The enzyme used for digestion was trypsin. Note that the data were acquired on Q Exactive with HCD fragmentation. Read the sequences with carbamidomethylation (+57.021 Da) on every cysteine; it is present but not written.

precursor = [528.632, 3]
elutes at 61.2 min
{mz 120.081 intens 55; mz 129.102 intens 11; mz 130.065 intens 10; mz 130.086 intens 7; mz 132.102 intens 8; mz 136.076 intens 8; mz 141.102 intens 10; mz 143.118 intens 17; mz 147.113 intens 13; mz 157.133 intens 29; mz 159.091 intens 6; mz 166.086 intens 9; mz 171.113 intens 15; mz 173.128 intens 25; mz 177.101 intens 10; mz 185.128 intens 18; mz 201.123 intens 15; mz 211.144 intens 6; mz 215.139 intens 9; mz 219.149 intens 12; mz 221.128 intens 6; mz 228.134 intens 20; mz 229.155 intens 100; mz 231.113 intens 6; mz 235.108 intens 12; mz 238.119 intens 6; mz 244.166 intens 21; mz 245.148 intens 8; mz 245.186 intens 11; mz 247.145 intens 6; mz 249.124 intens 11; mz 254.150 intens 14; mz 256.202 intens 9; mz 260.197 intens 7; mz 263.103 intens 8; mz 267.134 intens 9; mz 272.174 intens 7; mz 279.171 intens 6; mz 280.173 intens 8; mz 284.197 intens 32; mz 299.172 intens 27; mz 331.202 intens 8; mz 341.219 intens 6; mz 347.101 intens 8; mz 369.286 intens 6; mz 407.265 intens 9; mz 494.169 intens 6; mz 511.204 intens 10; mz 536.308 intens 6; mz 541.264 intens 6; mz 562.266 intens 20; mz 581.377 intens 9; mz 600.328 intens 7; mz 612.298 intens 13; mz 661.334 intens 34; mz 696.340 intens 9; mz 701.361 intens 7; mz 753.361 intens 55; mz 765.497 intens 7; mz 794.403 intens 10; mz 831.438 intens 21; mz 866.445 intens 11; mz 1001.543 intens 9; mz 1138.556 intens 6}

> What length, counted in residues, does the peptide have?
Peptide length = 16 residues.

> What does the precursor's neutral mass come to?
1582.874 Da, which is the difference m/z − 1.00728 multiplied by 3.

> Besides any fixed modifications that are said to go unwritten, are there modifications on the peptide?
Negative.

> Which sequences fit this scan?
ALSLPTGLGIVCASPK
Match probability: 99%

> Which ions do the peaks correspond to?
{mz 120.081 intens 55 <?>; mz 129.102 intens 11 <y1-H2O+>; mz 130.065 intens 10 <?>; mz 130.086 intens 7 <y1-NH3+>; mz 132.102 intens 8 <?>; mz 136.076 intens 8 <?>; mz 141.102 intens 10 <?>; mz 143.118 intens 17 <?>; mz 147.113 intens 13 <y1+>; mz 157.133 intens 29 <a2+>; mz 159.091 intens 6 <?>; mz 166.086 intens 9 <?>; mz 171.113 intens 15 <?>; mz 173.128 intens 25 <?>; mz 177.101 intens 10 <?>; mz 185.128 intens 18 <b2+>; mz 201.123 intens 15 <?>; mz 211.144 intens 6 <?>; mz 215.139 intens 9 <?>; mz 219.149 intens 12 <?>; mz 221.128 intens 6 <?>; mz 228.134 intens 20 <int. GLG>; mz 229.155 intens 100 <?>; mz 231.113 intens 6 <?>; mz 235.108 intens 12 <?>; mz 238.119 intens 6 <?>; mz 244.166 intens 21 <y2+>; mz 245.148 intens 8 <?>; mz 245.186 intens 11 <?>; mz 247.145 intens 6 <?>; mz 249.124 intens 11 <?>; mz 254.150 intens 14 <b3-H2O+>; mz 256.202 intens 9 <?>; mz 260.197 intens 7 <?>; mz 263.103 intens 8 <?>; mz 267.134 intens 9 <?>; mz 272.174 intens 7 <?>; mz 279.171 intens 6 <?>; mz 280.173 intens 8 <?>; mz 284.197 intens 32 <int. LGI>; mz 299.172 intens 27 <?>; mz 331.202 intens 8 <y3+>; mz 341.219 intens 6 <int. GLGI>; mz 347.101 intens 8 <?>; mz 369.286 intens 6 <?>; mz 407.265 intens 9 <?>; mz 494.169 intens 6 <?>; mz 511.204 intens 10 <?>; mz 536.308 intens 6 <?>; mz 541.264 intens 6 <?>; mz 562.266 intens 20 <y5+>; mz 581.377 intens 9 <?>; mz 600.328 intens 7 <y12++>; mz 612.298 intens 13 <?>; mz 661.334 intens 34 <y6+>; mz 696.340 intens 9 <?>; mz 701.361 intens 7 <?>; mz 753.361 intens 55 <?>; mz 765.497 intens 7 <?>; mz 794.403 intens 10 <?>; mz 831.438 intens 21 <y8+>; mz 866.445 intens 11 <?>; mz 1001.543 intens 9 <y10+>; mz 1138.556 intens 6 <?>}

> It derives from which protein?
Serine--glyoxylate aminotransferase (AGT1, Q56YA5, Arabidopsis thaliana), residues 202 to 217 (shared; other genes: 2).

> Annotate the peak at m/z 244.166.
Ion y2+ is the peak at m/z 244.166: the last 2 residues (PK), charge 1+.